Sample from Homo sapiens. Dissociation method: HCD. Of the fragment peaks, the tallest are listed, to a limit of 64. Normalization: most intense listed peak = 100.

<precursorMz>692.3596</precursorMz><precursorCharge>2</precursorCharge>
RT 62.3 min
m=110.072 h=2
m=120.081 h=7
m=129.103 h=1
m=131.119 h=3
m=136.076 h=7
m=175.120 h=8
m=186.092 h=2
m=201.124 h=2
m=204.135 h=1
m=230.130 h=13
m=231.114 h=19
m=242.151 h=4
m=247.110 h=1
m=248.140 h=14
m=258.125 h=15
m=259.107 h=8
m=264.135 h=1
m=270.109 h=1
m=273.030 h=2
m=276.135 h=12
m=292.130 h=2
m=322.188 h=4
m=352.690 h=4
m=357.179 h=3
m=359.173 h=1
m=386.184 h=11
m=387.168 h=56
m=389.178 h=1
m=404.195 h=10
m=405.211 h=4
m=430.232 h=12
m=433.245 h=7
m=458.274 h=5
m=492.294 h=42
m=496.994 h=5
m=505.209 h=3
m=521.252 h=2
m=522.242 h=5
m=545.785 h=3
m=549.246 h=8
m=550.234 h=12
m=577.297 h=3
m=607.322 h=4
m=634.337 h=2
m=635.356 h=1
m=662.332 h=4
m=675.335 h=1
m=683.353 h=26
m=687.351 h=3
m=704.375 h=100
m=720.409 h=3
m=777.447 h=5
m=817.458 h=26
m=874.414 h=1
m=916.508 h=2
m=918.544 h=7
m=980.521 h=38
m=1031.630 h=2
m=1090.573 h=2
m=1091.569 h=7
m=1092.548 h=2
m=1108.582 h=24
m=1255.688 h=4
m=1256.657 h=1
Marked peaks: {"175.120": "y1", "492.294": "y4", "607.322": "y5", "704.375": "y6", "352.690": "y6++", "817.458": "y7", "980.521": "y8", "1108.582": "y9", "276.135": "b2", "404.195": "b3", "687.351": "y6-NH3", "1090.573": "y9-H2O", "545.785": "y9-H2O++", "258.125": "b2-H2O", "259.107": "b2-NH3", "386.184": "b3-H2O", "387.168": "b3-NH3", "549.246": "b4-H2O", "550.234": "b4-NH3", "662.332": "b5-H2O", "874.414": "b7-H2O", "248.140": "a2", "683.353": "precursor-H2O++", "264.135": "int QY-CO", "270.109": "int PDG", "292.130": "int QY", "405.211": "int QYL", "120.081": "immonium F", "136.076": "immonium Y"}
Possible sequences: {"QFQYLPDGFLR": "high, 98%"}
Mods: none
Chemical formula: C66H94N16O17
Theoretical neutral mass: 1382.6983 Da
Precursor error: +4.6 ppm
Backbone bonds with an ion: 7 of 10
Protein match: Transforming growth factor beta activator LRRC33 (NRROS, Q86YC3)
Protein positions: 339-349
Organism: Homo sapiens
Precursor neutral mass: 1382.705 Da